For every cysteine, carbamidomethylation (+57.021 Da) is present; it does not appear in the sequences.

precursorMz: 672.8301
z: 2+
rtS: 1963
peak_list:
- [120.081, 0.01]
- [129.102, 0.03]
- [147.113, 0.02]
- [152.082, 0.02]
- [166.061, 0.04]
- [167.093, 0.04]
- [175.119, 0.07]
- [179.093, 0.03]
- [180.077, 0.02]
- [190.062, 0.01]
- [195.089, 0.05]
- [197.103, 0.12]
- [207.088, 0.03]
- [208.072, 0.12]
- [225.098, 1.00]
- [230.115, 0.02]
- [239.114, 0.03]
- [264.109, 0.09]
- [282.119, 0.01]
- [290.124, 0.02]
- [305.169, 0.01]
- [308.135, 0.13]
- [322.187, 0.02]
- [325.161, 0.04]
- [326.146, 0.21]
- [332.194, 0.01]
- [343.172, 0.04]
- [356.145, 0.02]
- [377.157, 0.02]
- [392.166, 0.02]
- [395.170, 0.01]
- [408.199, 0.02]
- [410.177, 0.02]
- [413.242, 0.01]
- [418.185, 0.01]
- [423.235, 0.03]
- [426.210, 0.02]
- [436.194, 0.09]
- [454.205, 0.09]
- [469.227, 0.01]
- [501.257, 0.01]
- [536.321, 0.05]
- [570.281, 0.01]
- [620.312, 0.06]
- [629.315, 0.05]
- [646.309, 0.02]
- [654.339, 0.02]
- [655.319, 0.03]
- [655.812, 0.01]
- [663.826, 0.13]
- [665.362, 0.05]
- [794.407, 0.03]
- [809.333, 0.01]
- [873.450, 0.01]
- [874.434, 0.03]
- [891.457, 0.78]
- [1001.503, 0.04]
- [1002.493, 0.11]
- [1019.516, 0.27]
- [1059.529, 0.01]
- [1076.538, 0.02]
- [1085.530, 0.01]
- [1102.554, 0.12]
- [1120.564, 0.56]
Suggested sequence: SHTQPEEITFR [very strong]
Mods: none
Error: -1.0 ppm
Intensity explained: 83%
Cleavages seen: 10 of 10
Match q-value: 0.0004
Measured neutral mass: 1343.646 Da
Residues whose order the peaks leave open: none
Labelled peaks: 175.119 y_1+; 322.187 y_2+; 423.235 y_3+; 536.321 y_4+; 665.362 y_5+; 794.407 y_6+; 891.457 y_7+; 1019.516 y_8+; 1120.564 y_9+; 629.315 y_10++; 225.098 b_2+; 326.146 b_3+; 454.205 b_4+; 873.450 y_7-H2O+; 874.434 y_7-NH3+; 1001.503 y_8-H2O+; 1002.493 y_8-NH3+; 501.257 y_8-H2O++; 1102.554 y_9-H2O+; 620.312 y_10-H2O++; 207.088 b_2-H2O+; 308.135 b_3-H2O+; 436.194 b_4-H2O+; 197.103 a_2+; 426.210 a_4+; 663.826 precursor-H2O++; 230.115 int(TQ); 239.114 int(HT); 356.145 int(PEE); 469.227 int(PEEI); 570.281 int(PEEIT); 120.081 Imm-F

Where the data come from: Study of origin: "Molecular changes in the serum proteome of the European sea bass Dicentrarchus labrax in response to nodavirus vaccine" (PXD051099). Source species: Dicentrarchus labrax. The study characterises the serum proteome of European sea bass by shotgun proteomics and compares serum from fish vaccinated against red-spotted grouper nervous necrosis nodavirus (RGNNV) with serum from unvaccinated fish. Experimental condition: material: blood serum. Enzyme: trypsin. The mass spectrometer was Orbitrap Exploris 480.